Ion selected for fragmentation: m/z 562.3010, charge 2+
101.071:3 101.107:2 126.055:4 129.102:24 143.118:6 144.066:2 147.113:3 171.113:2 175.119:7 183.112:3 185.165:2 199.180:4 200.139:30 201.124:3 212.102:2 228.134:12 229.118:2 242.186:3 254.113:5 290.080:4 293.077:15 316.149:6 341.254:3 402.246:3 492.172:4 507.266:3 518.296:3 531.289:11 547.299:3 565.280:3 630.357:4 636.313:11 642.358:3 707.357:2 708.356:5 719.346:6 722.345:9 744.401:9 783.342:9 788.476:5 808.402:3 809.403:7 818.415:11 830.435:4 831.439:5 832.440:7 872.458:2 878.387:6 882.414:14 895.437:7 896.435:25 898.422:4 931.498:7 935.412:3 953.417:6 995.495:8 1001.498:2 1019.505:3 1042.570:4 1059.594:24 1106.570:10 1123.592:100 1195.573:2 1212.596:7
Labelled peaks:
101.107 a1
175.119 y1
242.186 b2
341.254 b3
507.266 y4
636.313 y5
719.346 y6-CH4SO
783.342 y6
818.415 b7-NH3
882.414 y7
931.498 y8-CH4SO
995.495 y8
1123.592 precursor
Putative peptide: KLVM(+15.99)EFANR (prob. 90%)
Mods: oxidation on M4
Chemical formula: C49H82N14O14S
Calculated mass: 1122.5856 Da
Precursor mass error: +1.7 ppm
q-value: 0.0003
Observed mass: 1122.587 Da
Residues whose order the peaks leave open: F6-N8

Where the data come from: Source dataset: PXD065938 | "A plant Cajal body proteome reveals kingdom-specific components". The sample derives from Nicotiana benthamiana. Experimental condition: material: leaf nuclear fractions and isolated Cajal bodies; extract: fluorescence-activated sorted nuclei and particles, crosslink reversed; method: label-free, Orbitrap Exploris 480, top20 HCD; pooled peak list. Peptides were produced with trypsin as the protease. Peaks come from MaxQuant's processed lists, in which most multiply charged fragments are given as 1+.